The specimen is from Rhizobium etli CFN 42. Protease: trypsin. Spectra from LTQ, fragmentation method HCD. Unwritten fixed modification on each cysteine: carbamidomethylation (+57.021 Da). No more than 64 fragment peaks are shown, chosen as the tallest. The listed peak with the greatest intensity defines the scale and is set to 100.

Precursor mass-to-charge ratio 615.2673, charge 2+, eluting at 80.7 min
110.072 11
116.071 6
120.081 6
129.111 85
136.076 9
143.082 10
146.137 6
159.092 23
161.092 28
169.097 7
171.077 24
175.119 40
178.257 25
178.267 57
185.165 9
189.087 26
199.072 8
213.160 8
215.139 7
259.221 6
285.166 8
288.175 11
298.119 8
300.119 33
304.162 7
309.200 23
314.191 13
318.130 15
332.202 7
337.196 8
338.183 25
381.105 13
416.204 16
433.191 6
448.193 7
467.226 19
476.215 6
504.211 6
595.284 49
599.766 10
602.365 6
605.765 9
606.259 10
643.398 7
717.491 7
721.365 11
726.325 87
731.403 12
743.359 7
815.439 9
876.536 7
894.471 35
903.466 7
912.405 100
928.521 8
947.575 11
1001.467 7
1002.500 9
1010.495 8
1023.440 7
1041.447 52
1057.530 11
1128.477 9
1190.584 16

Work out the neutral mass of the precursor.
Neutral mass = 2 × (m/z − 1.00728) = 1228.520 Da.

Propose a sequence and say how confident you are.
TSEWMQEYR (0.99)

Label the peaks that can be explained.
- y1, 175.119
- y2, 338.183
- y3, 467.226
- y4, 595.284
- y5, 726.325
- y6, 912.405
- y7, 1041.447
- y8, 1128.477
- b2, 189.087
- b3, 318.130
- b4, 504.211
- y6-NH3++, 448.193
- y7-H2O, 1023.440
- b2-H2O, 171.077
- b3-H2O, 300.119
- a2, 161.092
- a4, 476.215
- parent-H2O++, 606.259
- imm(Y), 136.076
- imm(W), 159.092

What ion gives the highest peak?
m/z 912.405 is identified as y6, representing the last 6 residues (WMQEYR), charge 1+.

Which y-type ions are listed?
y1, y2, y3, y4, y5, y6, y7 and y8.